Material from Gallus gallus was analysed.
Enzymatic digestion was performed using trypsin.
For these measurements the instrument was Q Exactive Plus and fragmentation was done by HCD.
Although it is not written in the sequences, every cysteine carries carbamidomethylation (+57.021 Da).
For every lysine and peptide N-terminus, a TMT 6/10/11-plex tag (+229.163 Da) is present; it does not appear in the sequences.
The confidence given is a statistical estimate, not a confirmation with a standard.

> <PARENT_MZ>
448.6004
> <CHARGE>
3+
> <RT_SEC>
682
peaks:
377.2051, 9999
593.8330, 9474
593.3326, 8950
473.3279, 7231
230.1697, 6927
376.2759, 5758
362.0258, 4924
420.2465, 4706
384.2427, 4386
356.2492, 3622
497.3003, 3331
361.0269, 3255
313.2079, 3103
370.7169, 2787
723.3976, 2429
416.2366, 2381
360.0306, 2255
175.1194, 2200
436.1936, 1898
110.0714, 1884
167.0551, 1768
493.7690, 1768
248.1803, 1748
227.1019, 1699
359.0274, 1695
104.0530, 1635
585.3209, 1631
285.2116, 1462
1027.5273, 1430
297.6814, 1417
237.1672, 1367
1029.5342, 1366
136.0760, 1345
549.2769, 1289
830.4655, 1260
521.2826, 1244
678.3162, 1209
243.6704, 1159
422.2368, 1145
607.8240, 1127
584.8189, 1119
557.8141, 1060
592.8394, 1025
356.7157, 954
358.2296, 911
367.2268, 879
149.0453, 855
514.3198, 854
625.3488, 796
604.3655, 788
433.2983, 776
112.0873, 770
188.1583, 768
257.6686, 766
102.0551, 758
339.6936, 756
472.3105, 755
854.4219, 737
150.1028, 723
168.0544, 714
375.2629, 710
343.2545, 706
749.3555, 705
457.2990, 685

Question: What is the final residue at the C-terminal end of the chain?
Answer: Lysine, i.e. K.

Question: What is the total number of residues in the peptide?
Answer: A total of 7 residues.

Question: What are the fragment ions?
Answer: y1 +K (376.2759), y2 +P (473.3279), y2²⁺ (237.1672), y3 +M (604.3655), y5 +PE (830.4655), b1 +Q (358.2296), b2²⁺ +R (257.6686), b4²⁺ +PE (370.7169), b2-NH3 (497.3003), b3-NH3²⁺ (297.6814), b4-NH3 (723.3976), imm(E) (102.0551), imm(M) (104.0530), imm(R-NH3) (112.0873), whole tag (230.1697)

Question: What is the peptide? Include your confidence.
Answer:
1. QRPEMPK	98%

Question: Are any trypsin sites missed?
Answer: Missed cleavages: none.

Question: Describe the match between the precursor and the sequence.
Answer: m/z calculated: 448.6005. Resulting error: -0.2 ppm.

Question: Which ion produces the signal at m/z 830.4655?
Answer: That peak, m/z 830.4655, is y5: the last 5 residues (PEMPK), charge 1+.